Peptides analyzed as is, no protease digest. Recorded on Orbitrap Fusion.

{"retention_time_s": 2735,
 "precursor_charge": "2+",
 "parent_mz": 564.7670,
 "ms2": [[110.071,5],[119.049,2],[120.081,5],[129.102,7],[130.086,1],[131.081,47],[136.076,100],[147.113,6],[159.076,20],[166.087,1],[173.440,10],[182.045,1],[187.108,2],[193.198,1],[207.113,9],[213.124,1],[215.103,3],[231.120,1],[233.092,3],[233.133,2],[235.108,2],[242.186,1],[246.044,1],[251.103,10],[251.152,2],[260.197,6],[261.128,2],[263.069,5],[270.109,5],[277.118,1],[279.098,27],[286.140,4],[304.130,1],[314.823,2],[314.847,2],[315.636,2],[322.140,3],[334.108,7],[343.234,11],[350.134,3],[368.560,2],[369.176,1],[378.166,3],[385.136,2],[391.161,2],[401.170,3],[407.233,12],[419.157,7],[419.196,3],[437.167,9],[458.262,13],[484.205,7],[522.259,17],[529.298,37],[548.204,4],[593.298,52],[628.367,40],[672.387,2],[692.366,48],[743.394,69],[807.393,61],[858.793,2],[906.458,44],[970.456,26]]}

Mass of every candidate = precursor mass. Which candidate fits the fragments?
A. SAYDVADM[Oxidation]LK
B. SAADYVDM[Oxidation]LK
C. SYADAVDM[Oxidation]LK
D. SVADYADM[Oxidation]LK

(A)
A count of matched b and y ions gives 11 for A, 6 for B, 9 for C and 6 for D.

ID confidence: 99%
Fragment matches:
- immonium Y, 136.08
- y7-CH4SO, 743.39
- y7, 807.39
- y5, 593.30
- y6, 692.37
- a2, 131.08
- y8-CH4SO, 906.46
- y6-CH4SO, 628.37
- y5-CH4SO, 529.30
- YD internal, 279.10
- y8, 970.46
- b2, 159.08
- y4, 522.26
- y4-CH4SO, 458.26
- y3, 407.23
- y3-CH4SO, 343.23
- YD-CO internal, 251.10
- AY-CO internal, 207.11
- b4, 437.17
- ADM[Oxidation] internal, 334.11
- y1-H2O, 129.10
- b4-H2O, 419.16
- y2, 260.20
- y1, 147.11
- DM[Oxidation] internal, 263.07
- DVA internal, 286.14
- AYD internal, 350.13
- b3, 322.14
- DV internal, 215.10
- DVAD internal, 401.17
- YDV internal, 378.17
- M[Oxidation]L-CO internal, 233.13
- AY internal, 235.11
- DV-CO internal, 187.11
- M[Oxidation]L internal, 261.13
- b3-H2O, 304.13
- y2-H2O, 242.19
- y1-NH3, 130.09